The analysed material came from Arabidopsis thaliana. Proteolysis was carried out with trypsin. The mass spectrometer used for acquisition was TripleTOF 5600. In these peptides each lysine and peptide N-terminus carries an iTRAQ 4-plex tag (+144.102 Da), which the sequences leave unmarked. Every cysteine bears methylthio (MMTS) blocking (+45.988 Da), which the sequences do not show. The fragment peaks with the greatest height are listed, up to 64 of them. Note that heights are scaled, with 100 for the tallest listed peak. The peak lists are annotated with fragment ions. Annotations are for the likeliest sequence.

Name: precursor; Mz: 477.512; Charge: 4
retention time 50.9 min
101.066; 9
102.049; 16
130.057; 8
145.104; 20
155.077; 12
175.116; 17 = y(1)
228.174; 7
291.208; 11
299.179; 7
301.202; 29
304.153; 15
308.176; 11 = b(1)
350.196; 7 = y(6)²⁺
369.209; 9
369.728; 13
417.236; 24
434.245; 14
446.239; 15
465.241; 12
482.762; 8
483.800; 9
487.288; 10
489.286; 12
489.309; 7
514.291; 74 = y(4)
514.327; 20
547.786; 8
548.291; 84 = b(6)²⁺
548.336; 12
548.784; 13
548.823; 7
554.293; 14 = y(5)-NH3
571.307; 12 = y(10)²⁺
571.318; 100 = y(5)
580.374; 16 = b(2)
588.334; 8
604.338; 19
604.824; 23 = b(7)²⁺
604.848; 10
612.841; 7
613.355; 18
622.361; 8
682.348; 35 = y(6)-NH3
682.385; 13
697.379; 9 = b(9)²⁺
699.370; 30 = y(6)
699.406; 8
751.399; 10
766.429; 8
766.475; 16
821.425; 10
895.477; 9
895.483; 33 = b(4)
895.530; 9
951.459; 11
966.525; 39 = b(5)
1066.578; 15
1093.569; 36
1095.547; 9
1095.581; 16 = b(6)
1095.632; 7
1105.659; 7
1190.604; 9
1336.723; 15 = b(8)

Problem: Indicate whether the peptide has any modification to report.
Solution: No, nothing to report.

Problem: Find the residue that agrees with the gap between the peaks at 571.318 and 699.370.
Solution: The match is glutamine (Q): gap 128.052, residue mass 128.059.

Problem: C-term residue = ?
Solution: Arginine [R].

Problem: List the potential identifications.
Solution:
  YKWEAEIQGPLER | 99%

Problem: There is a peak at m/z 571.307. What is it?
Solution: The annotation at m/z 571.307 is y(10)²⁺, which stands for the last 10 residues (EAEIQGPLER), charge 2+.

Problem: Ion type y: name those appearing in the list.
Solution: y1, y4, y5, y6 and y10.

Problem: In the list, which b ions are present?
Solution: b1, b2, b4, b5, b6, b7, b8 and b9.